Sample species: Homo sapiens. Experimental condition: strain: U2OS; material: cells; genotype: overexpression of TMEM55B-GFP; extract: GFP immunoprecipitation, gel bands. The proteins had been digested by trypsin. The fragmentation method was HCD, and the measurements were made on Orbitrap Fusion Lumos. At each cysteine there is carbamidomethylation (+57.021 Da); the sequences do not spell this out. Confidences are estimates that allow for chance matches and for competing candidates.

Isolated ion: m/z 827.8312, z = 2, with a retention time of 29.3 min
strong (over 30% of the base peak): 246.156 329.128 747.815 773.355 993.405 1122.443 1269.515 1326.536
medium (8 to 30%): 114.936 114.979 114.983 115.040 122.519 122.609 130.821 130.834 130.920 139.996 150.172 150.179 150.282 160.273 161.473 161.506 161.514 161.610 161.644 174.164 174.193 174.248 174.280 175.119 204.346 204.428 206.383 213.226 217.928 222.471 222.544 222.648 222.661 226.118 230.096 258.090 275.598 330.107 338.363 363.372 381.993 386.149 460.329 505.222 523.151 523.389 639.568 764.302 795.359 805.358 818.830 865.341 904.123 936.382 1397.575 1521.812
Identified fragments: 175.119 -> y1, 246.156 -> y2, 764.302 -> y6, 865.341 -> y7, 936.382 -> y8, 993.405 -> y9, 1122.443 -> y10, 1269.515 -> y11, 1326.536 -> y12, 1397.575 -> y13, 747.815 -> y14²⁺, 258.090 -> b2, 329.128 -> b3, 386.149 -> b4, 230.096 -> a2, 818.830 -> precursor-H2O²⁺, 226.118 -> PAG internal
Putative peptide: CPAGFEGATCENDAR [0.99]
Modifications: only the fixed ones
Theoretical neutral mass: 1653.6512 Da
Mass error: -2.0 ppm
Share of listed intensity explained: 48%
Bonds covered: 11 of 14
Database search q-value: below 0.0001
Source protein: Neurogenic locus notch homolog protein 1 (NOTCH1, P46531)
Residues: 1336-1350
Species: Homo sapiens
Observed mass: 1653.648 Da
Order not shown by the fragments: C10-D13